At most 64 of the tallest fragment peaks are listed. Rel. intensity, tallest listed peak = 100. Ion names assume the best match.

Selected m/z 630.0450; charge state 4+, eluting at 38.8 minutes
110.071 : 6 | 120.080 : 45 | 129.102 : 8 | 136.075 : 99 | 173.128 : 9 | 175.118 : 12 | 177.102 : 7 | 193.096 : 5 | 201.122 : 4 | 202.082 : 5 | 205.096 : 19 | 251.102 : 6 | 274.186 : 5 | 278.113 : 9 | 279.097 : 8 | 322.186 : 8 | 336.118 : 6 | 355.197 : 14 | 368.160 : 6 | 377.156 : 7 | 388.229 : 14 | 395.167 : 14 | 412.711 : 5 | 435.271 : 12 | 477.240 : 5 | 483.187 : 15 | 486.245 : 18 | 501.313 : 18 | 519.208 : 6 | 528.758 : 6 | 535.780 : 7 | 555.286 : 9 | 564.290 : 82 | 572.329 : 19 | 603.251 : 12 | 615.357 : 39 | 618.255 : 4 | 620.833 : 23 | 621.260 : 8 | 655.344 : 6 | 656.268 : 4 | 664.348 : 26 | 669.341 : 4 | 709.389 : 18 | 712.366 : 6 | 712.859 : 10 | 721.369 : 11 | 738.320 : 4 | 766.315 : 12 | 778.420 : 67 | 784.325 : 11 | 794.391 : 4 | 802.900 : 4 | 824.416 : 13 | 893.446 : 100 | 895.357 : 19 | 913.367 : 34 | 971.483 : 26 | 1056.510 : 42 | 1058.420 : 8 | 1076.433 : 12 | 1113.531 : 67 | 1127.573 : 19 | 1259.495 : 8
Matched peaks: 110.071 (imm(H)) | 120.080 (imm(F)) | 136.075 (imm(Y)) | 173.128 (internal SI-CO) | 175.118 (y1) | 201.122 (internal SI) | 202.082 (internal NS) | 278.113 (internal YN) | 322.186 (y2) | 355.197 (y5(2+)) | 377.156 (b3-H2O) | 395.167 (b3) | 412.711 (y6(2+)) | 435.271 (y3) | 477.240 (y7-H2O(2+)) | 486.245 (y7(2+)) | 519.208 (internal PEYE) | 535.780 (y8(2+)) | 555.286 (y9-H2O(2+)) | 564.290 (y9(2+)) | 572.329 (y4) | 603.251 (b5-H2O) | 620.833 (y10(2+)) | 621.260 (b5) | 655.344 (y11-H2O(2+)) | 664.348 (y11(2+)) | 709.389 (y5) | 712.366 (y12-H2O(2+)) | 712.859 (y12-NH3(2+)) | 721.369 (y12(2+)) | 766.315 (b6-H2O) | 784.325 (b6) | 794.391 (y13-NH3(2+)) | 802.900 (y13(2+)) | 824.416 (y6) | 895.357 (b7-H2O) | 913.367 (b7) | 971.483 (y7) | 1058.420 (b8-H2O) | 1076.433 (b8) | 1127.573 (y9) | 1259.495 (b10-H2O)
Sequence: EQHPEYEYNSIGVFDHHLFR (prob. 0.99)
Theoretical neutral mass: 2516.1509 Da
Share of listed intensity explained: 60%
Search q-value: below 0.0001
Measured neutral mass: 2516.151 Da
Order not shown by the fragments: E1-H3, P4-E5
Likely co-fragmented peptide: FGYDYNLNVR, 2+, precursor 630.80. Ions: 205.096 (b2) | 274.186 (y2) | 368.160 (b3) | 388.229 (y3) | 483.187 (b4) | 501.313 (y4) | 615.357 (y5) | 778.420 (y6) | 893.446 (y7) | 1056.510 (y8) | 1113.531 (y9)

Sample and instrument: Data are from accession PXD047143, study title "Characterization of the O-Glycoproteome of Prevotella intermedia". The sample originates from Prevotella intermedia ATCC 25611 = DSM 20706. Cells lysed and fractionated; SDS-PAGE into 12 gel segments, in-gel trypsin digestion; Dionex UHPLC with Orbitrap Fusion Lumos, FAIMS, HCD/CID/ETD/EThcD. Sample conditions: strain: ATCC 25611. The peptides come from proteins digested with trypsin. Spectra were acquired on Orbitrap Fusion Lumos.